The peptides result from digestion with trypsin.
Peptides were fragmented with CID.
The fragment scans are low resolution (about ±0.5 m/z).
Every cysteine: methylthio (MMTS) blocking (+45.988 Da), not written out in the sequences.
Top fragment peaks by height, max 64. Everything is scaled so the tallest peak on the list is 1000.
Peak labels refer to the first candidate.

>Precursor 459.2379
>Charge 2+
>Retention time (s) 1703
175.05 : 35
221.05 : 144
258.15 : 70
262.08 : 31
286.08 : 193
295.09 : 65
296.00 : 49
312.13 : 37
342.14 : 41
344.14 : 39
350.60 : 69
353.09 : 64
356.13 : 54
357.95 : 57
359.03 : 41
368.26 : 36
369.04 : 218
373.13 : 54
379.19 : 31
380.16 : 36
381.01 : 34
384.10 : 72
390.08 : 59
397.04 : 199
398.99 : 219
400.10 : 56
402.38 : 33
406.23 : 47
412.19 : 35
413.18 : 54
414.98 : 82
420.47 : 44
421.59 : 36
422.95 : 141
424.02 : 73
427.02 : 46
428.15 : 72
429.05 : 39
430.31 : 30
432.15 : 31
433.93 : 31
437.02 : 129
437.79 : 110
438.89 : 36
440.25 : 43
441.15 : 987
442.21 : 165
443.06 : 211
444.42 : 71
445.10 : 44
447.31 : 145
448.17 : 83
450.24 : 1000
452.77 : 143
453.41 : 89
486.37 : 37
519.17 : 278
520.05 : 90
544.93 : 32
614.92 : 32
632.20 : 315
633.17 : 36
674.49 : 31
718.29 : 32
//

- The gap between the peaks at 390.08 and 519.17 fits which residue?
  The distance between the peaks is 129.09, which fits the residue mass of glutamate (E), 129.04.

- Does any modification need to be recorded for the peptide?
  The answer is no.

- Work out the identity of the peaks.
  175.05: y1; 262.08: y2; 390.08: y3; 519.17: y4; 632.20: y5; 286.08: b3; 398.99: b4; 258.15: a3; 450.24: precursor-18(2+); 400.10: b4 isotope; 520.05: y4 isotope; 633.17: y5 isotope

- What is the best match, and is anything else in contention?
  DGLIEQSR [secure]

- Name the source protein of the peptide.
  Probable 4-aminobutyrate aminotransferase, mitochondrial (gta-1, Q21217, Caenorhabditis elegans), residues 386 to 393.